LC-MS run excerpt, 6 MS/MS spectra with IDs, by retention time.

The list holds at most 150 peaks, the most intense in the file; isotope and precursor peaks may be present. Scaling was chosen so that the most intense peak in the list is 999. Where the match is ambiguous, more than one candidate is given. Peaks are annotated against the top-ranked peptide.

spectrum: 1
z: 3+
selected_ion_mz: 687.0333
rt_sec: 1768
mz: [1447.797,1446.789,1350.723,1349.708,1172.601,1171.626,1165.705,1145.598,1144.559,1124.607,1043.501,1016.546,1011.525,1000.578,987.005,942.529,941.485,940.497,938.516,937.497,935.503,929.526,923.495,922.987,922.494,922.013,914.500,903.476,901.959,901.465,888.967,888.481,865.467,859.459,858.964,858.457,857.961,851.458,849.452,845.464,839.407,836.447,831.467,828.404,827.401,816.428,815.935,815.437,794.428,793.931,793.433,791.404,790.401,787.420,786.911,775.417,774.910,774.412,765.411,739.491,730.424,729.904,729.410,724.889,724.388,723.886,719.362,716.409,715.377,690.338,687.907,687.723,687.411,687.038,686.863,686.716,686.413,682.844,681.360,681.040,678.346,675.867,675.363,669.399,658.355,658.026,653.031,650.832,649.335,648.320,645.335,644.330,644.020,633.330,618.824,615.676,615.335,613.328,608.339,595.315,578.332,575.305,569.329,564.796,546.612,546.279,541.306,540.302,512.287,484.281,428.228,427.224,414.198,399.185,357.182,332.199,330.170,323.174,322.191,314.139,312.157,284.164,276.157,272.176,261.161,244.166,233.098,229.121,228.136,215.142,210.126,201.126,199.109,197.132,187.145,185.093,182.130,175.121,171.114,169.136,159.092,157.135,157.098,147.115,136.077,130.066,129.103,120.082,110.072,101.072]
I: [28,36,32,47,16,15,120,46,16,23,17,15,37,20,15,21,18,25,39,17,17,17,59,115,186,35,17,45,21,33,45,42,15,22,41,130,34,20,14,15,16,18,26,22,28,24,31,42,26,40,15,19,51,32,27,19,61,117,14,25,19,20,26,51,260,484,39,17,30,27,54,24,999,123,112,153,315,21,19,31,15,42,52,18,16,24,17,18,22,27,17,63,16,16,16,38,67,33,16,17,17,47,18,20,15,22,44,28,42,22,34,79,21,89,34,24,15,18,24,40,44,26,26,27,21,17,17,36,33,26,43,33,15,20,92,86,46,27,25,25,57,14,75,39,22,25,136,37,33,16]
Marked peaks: [(101.072, "immonium Q"), (110.072, "immonium H"), (129.103, "y1-H2O"), (130.066, "y2-NH3 2+"), (147.115, "y1"), (157.098, "a2"), (185.093, "b2"), (276.157, "y2"), (284.164, "b3"), (312.157, "int. PVD"), (322.191, "int. ALH"), (323.174, "int. PPQ"), (330.170, "int. DIT"), (399.185, "b4"), (414.198, "y7 2+"), (427.224, "int. DITP"), (428.228, "int. DITP M+1"), (575.305, "y5"), (595.315, "b6-H2O"), (613.328, "b6"), (658.026, "y18 3+"), (675.363, "y12 2+"), (675.867, "y12 2+ M+1"), (681.040, "precursor-H2O 3+"), (681.360, "precursor-NH3 3+"), (687.038, "precursor 3+"), (690.338, "y6"), (715.377, "y13-NH3 2+"), (723.886, "y13 2+"), (724.388, "y13 2+ M+1"), (724.889, "y13 2+ M+2"), (765.411, "y14-H2O 2+"), (774.412, "y14 2+"), (774.910, "y14 2+ M+1"), (775.417, "y14 2+ M+2"), (827.401, "y7"), (828.404, "y7 M+1"), (888.481, "y16 2+"), (935.503, "b9"), (940.497, "y8"), (1011.525, "y9"), (1124.607, "y10"), (1349.708, "y12"), (1350.723, "y12 M+1"), (1446.789, "y13"), (1447.797, "y13 M+1")]
Leading candidate: SPVDITPPQLALHDLGEEK
Match confidence: firm, 99%
Calculated mass: 2058.0633 Da
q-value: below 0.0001
From protein: Flagellar motor switch FliN/Type III secretion HrcQb (DEACI_0262, A0A8S0X717)
Residues: 160-178
Taxon: Acididesulfobacillus acetoxydans
Precursor neutral mass: 2058.078 Da

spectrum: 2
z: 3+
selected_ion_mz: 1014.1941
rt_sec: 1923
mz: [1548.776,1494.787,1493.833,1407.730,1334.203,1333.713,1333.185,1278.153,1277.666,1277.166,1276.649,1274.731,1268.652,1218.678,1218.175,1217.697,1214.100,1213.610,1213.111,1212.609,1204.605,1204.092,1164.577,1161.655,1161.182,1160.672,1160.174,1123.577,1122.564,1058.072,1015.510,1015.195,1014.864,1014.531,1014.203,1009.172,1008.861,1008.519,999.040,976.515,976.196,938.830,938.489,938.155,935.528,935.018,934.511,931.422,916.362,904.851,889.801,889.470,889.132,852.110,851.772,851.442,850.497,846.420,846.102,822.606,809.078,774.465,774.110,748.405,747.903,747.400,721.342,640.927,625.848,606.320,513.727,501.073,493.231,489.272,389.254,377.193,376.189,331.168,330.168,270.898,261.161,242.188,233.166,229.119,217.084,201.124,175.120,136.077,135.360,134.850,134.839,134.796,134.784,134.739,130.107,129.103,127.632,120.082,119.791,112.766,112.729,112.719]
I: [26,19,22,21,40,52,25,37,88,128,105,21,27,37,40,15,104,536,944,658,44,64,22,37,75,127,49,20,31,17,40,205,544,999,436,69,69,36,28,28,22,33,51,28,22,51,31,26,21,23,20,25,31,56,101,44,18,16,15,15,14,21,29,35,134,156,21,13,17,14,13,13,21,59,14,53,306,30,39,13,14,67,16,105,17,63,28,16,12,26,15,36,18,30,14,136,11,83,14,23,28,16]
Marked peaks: [(120.082, "immonium F"), (136.077, "immonium Y"), (175.120, "y1"), (201.124, "a2"), (229.119, "b2"), (233.166, "int. IF-CO"), (242.188, "int. LK"), (261.161, "int. IF"), (376.189, "b3"), (377.193, "b3 M+1"), (389.254, "int. FLK"), (489.272, "b4"), (747.400, "y12 2+"), (747.903, "y12 2+ M+1"), (748.405, "y12 2+ M+2"), (889.132, "y22 3+"), (889.470, "y22 3+ M+1"), (889.801, "y22 3+ M+2"), (938.155, "y23 3+"), (938.489, "y23 3+ M+1"), (938.830, "y23 3+ M+2"), (1008.519, "precursor-NH3 3+"), (1008.861, "precursor-NH3 3+ M+1"), (1204.092, "y20-NH3 2+"), (1212.609, "y20 2+"), (1213.111, "y20 2+ M+1"), (1213.610, "y20 2+ M+2"), (1268.652, "b11-NH3"), (1276.649, "y21 2+"), (1333.185, "y22 2+")]
Leading candidate: DIFLKPNTENIFDFRGPEAKEQLYR
Match confidence: good, 90%
Calculated mass: 3039.5454 Da
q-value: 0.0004
From protein: Cysteine synthase (DEACI_0293, A0A8S0X182)
Residues: 383-407
Taxon: Acididesulfobacillus acetoxydans
Precursor neutral mass: 3039.560 Da

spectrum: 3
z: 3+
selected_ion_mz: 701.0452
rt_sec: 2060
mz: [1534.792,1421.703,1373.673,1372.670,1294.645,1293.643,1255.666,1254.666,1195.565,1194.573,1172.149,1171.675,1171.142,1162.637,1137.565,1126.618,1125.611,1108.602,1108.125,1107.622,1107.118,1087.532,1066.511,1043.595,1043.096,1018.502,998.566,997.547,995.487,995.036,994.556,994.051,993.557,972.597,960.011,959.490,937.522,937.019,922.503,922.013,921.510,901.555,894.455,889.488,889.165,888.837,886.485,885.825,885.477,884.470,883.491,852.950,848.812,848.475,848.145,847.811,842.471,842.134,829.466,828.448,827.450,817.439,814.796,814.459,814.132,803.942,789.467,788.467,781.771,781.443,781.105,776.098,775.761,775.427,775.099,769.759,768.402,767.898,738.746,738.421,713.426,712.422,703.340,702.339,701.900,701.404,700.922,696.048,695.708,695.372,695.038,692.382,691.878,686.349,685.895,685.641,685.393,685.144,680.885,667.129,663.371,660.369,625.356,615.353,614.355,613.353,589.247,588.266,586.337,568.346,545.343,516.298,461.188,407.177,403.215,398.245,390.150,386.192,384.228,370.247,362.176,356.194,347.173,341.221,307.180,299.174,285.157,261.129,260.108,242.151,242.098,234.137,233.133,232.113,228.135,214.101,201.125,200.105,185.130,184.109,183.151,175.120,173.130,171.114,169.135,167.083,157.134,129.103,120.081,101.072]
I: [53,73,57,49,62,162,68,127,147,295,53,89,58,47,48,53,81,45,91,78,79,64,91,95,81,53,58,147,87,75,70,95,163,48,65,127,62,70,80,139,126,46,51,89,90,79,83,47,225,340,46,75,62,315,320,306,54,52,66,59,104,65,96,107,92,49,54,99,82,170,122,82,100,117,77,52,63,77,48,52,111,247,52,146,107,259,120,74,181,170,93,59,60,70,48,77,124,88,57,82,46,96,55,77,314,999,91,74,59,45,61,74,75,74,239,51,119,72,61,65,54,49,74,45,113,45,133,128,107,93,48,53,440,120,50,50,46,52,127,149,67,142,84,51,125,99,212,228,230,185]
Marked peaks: [(101.072, "a1"), (120.081, "immonium F"), (171.114, "int. LG"), (175.120, "y1"), (200.105, "int. AQ"), (232.113, "a2"), (242.098, "b2-H2O"), (260.108, "b2"), (307.180, "y5 2+"), (347.173, "int. FAQ"), (370.247, "int. QLK"), (386.192, "y3-NH3"), (390.150, "b3-NH3"), (403.215, "y3"), (407.177, "b3"), (461.188, "b4-NH3"), (516.298, "y4"), (588.266, "b5-H2O"), (589.247, "b5-NH3"), (613.353, "y5"), (614.355, "y5 M+1"), (615.353, "y5 M+2"), (686.349, "b12-H2O 2+"), (691.878, "y12 2+"), (692.382, "y12 2+ M+1"), (695.038, "precursor-H2O 3+"), (695.372, "precursor-NH3 3+"), (695.708, "precursor-NH3 3+ M+1"), (696.048, "precursor-NH3 3+ M+2"), (712.422, "y6"), (713.426, "y6 M+1"), (803.942, "y14-NH3 2+"), (827.450, "y7"), (828.448, "y7 M+1"), (884.470, "y8"), (885.477, "y8 M+1"), (886.485, "y8 M+2"), (921.510, "y16 2+"), (922.013, "y16 2+ M+1"), (997.547, "y9"), (1087.532, "b9-NH3"), (1125.611, "y10"), (1126.618, "y10 M+1"), (1254.666, "y11"), (1255.666, "y11 M+1"), (1372.670, "b12-NH3"), (1373.673, "b12-NH3 M+1")]
Leading candidate: QMFAQLKEQLGDVPLPMR
Match confidence: good, 90%
Calculated mass: 2100.0860 Da
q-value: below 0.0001
From protein: Alkylhydroperoxidase AhpD core domain protein (DEACI_0535, A0A8S0VW17)
Residues: 18-35
Taxon: Acididesulfobacillus acetoxydans
Precursor neutral mass: 2100.114 Da
Another precursor seems to contribute: LAGGVAVIQVGAATETEMKEK (3+), giving b2 185.130, b3 242.151, b4 299.174, b5 398.245, b7 568.346, y9 1066.511, y11 1194.573, y12 1293.643, y13 1421.703, y14 1534.792

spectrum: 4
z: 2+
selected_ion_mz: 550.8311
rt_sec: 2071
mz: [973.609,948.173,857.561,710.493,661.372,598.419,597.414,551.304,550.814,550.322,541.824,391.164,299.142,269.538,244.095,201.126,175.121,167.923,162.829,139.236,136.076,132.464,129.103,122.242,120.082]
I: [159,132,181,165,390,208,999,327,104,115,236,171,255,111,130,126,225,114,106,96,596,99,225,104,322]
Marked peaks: [(120.082, "immonium F"), (175.121, "y1"), (244.095, "b2"), (391.164, "b3"), (541.824, "precursor-H2O 2+"), (597.414, "y5"), (598.419, "y5 M+1"), (710.493, "y6"), (857.561, "y7")]
Leading candidate: QDFLPLIVR
Match confidence: firm, 99%
Calculated mass: 1099.6390 Da
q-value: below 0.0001
From protein: ATP synthase subunit delta (atpH, A0A8S0W6C7)
Residues: 87-95
Taxon: Acididesulfobacillus acetoxydans
Precursor neutral mass: 1099.648 Da

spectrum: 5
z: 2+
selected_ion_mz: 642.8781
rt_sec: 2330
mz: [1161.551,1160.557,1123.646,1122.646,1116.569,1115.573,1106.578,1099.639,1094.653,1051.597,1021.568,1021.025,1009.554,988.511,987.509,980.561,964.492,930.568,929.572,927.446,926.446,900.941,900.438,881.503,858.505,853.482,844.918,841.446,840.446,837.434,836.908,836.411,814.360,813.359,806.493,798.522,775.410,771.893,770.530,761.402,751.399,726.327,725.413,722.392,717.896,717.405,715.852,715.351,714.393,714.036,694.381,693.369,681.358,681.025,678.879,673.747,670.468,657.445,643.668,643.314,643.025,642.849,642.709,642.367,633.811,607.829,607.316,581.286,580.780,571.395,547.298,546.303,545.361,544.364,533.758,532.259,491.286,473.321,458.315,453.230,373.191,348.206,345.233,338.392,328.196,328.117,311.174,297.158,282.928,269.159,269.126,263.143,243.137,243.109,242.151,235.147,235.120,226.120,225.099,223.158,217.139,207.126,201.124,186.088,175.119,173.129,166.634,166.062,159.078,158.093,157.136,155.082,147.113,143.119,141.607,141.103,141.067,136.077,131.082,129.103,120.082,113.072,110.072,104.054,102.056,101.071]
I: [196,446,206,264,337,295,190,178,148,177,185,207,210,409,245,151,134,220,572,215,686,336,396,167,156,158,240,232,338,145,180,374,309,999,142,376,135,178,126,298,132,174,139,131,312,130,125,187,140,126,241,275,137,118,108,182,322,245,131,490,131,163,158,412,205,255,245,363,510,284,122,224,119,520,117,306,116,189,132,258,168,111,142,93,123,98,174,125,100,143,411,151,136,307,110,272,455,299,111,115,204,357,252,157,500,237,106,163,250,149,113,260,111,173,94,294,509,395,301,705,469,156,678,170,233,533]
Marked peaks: [(101.071, "immonium Q"), (104.054, "immonium M"), (158.093, "a2"), (175.119, "y1"), (186.088, "b2"), (225.099, "b3-H2O"), (243.109, "b3"), (328.196, "y3-NH3"), (345.233, "y3"), (458.315, "y4"), (571.395, "y5"), (670.468, "y6"), (798.522, "y7"), (929.572, "y8"), (930.568, "y8 M+1")]
Leading candidate: ANGLMQVIIAVR
Match confidence: good, 90%
Calculated mass: 1283.7384 Da
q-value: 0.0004
From protein: Pyridoxal 5'-phosphate synthase (DEACI_1731, A0A8S0WQF2)
Residues: 61-72
Taxon: Acididesulfobacillus acetoxydans
Precursor neutral mass: 1283.742 Da
Another precursor seems to contribute: GTQAAVLVDRFHIPHISTGDMFR (4+), giving b2 159.078, y3 453.230, y6 726.327, y7 813.359, y8 926.446, y10 1160.557

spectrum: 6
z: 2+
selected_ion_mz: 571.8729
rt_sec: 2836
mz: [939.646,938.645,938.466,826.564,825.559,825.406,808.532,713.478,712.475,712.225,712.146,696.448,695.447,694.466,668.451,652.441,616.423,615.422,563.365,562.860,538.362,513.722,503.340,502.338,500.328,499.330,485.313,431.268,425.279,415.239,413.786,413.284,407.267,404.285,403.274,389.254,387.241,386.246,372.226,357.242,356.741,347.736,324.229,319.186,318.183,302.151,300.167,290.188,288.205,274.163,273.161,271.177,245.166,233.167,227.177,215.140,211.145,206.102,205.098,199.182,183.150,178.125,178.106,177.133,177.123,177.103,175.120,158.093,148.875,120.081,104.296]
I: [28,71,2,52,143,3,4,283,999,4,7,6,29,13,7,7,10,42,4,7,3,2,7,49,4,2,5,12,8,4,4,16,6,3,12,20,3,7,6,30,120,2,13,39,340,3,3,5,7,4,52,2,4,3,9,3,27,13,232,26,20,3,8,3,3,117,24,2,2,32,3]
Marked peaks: [(120.081, "immonium F"), (158.093, "y1-NH3"), (175.120, "y1"), (177.103, "a2"), (178.106, "a2 M+1"), (183.150, "int. LP-CO"), (199.182, "int. LL-CO"), (205.098, "b2"), (206.102, "b2 M+1"), (211.145, "int. LP"), (215.140, "int. LT"), (227.177, "int. LL"), (271.177, "y2-NH3"), (288.205, "y2"), (290.188, "a3"), (318.183, "b3"), (319.186, "b3 M+1"), (324.229, "int. LLP"), (347.736, "y6-H2O 2+"), (356.741, "y6 2+"), (357.242, "y6 2+ M+1"), (372.226, "y3-NH3"), (389.254, "y3"), (403.274, "a4"), (413.284, "y7 2+"), (413.786, "y7 2+ M+1"), (425.279, "int. PLLT"), (431.268, "b4"), (485.313, "y4-NH3"), (502.338, "y4"), (503.340, "y4 M+1"), (538.362, "int. PLLTL"), (562.860, "precursor-H2O 2+"), (563.365, "precursor-H2O 2+ M+1"), (615.422, "y5"), (616.423, "y5 M+1"), (694.466, "y6-H2O"), (695.447, "y6-NH3"), (696.448, "y6-NH3 M+1"), (712.475, "y6"), (713.478, "y6 M+1"), (808.532, "y7-NH3"), (825.559, "y7"), (826.564, "y7 M+1"), (938.645, "y8"), (939.646, "y8 M+1")]
Leading candidate: GFLLPLLTLR
Match confidence: firm, 99%
Calculated mass: 1141.7223 Da
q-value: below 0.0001
From protein: CO dehydrogenase/acetyl-CoA synthase delta subunit, TIM barrel (DEACI_1303, A0A8S0VXF1)
Residues: 296-305
Taxon: Acididesulfobacillus acetoxydans
Precursor neutral mass: 1141.731 Da

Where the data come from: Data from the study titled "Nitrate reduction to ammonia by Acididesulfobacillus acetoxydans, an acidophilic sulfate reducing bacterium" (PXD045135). Taxonomy: Acididesulfobacillus acetoxydans. The sample: strain: DSM 29876; material: cells; medium: anoxic basal medium with glycerol and yeast extract; time: mid-exponential phase; treatment: nitrate as electron acceptor (20 mM nitrate). Digestion of the proteins employed trypsin. Instrument: Orbitrap Exploris 480; fragmentation: HCD.